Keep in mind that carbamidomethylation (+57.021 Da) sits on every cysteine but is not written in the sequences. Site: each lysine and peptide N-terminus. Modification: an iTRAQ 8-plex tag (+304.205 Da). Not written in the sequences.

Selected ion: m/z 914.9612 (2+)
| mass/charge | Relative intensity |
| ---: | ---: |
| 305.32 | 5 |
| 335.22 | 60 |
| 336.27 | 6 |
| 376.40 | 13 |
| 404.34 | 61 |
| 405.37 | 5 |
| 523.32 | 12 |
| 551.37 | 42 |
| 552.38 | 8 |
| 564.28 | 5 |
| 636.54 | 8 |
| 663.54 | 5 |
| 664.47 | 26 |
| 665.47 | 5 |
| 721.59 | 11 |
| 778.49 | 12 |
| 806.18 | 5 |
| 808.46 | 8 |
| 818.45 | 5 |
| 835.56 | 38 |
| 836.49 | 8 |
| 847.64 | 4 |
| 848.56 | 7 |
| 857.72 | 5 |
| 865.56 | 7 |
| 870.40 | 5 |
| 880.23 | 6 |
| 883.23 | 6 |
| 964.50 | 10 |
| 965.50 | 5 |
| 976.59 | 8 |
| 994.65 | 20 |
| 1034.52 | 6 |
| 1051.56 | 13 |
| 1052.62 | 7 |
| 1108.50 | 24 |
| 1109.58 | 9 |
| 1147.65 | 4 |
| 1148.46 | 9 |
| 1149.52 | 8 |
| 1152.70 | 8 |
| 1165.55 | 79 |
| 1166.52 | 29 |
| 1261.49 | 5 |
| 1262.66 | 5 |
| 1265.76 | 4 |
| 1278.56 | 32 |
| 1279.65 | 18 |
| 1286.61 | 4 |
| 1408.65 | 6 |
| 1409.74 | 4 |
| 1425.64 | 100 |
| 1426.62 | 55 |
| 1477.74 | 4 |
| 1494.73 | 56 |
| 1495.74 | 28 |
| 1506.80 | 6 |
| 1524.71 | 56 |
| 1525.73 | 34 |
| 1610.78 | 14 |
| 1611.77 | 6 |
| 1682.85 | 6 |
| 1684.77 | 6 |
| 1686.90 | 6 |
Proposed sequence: VFLGGSEGTLNDCR
How sure: 99%
Other possibilities: none in contention
Modified residues: only the fixed ones
Chemical formula: C70[13C]7H125N22[15N]O26S
Calculated mass: 1827.9092 Da
Intensity explained: 80%
Backbone bonds with an ion: 9 of 13
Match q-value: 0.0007
Protein match: E3 ubiquitin-protein ligase UHRF (Uhrf2, A6I0X9)
Location: 286-299
Order taken from the database: G5-S6, G8-T9, N11-D12, C13-R14
Explained peaks: 335.22 is y2, 376.40 is a1, 404.34 is b1, 405.37 is b1 M+1, 523.32 is a2, 551.37 is b2, 552.38 is b2 M+1, 564.28 is y4, 636.54 is a3, 664.47 is b3, 665.47 is b3 M+1, 721.59 is b4, 778.49 is b5 or y6, 818.45 is y7-NH3, 835.56 is y7, 836.49 is y7 M+1, 847.64 is b6-H2O, 848.56 is b6-NH3, 865.56 is b6, 964.50 is y8, 965.50 is y8 M+1, 976.59 is b7-H2O, 994.65 is b7, 1034.52 is y9-NH3, 1051.56 is y9 or b8, 1108.50 is y10, 1109.58 is y10 M+1, 1147.65 is y11-H2O, 1148.46 is y11-NH3, 1152.70 is b9, 1165.55 is y11, 1166.52 is y11 M+1, 1265.76 is b10, 1278.56 is y12, 1279.65 is y12 M+1, 1408.65 is y13-NH3, 1409.74 is y13-NH3 M+1, 1425.64 is y13, 1426.62 is y13 M+1, 1477.74 is b12-NH3, 1494.73 is b12, 1495.74 is b12 M+1

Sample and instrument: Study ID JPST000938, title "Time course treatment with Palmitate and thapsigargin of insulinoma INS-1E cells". The analysed material came from Rattus rattus. Conditions of this sample: material: INS-1E insulinoma cells; strain: INS-1E. Proteolysis: trypsin. Recorded with CID fragmentation (instrument: LTQ Orbitrap Velos). Fragment tolerance: 0.5 m/z.